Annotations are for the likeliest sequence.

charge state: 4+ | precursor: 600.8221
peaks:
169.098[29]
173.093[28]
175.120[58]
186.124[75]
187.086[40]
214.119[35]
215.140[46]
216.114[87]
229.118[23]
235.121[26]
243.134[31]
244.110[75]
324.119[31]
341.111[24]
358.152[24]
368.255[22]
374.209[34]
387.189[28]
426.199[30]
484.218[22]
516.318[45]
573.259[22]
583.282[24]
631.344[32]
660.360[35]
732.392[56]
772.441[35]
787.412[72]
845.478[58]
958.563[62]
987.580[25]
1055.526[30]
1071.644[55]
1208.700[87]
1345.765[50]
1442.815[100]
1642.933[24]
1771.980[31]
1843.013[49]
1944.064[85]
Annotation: internal-TA at 173.093, y(1) at 175.120, internal-NV-CO at 186.124, internal-NV at 214.119, internal-LT at 215.140, a(2) at 216.114, internal-EV at 229.118, internal-PH at 235.121, internal-EL at 243.134, b(2) at 244.110, b(3) at 358.152, y(4) at 516.318, y(5) at 631.344, y(6) at 732.392, y(13)^2 at 772.441, y(7) at 845.478, y(8) at 958.563, b(10) at 1055.526, y(9) at 1071.644, y(10) at 1208.700, y(11) at 1345.765, y(12) at 1442.815, y(14) at 1642.933, y(15) at 1771.980, y(16) at 1843.013, y(17) at 1944.064
Leading candidate: GWNVTAEVTPHHLLLTDELVR
Confidence: 99%
Formula: C108H170N30O32
Precursor error: -0.2 ppm
Matched intensity: 75%
Protein's organism: Streptomyces rimosus
Residues the ladder does not order: G1-W2, E18-V20

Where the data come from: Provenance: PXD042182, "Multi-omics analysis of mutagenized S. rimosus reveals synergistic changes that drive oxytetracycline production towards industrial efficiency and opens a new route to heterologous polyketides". Sampled organism(s): Streptomyces rimosus subsp. rimosus. The sample: material: cells. The digest was prepared with trypsin. Instrument for these spectra: Q Exactive HF. Processing: isotope clusters collapsed and converted to charge 1; other peaks left as measured.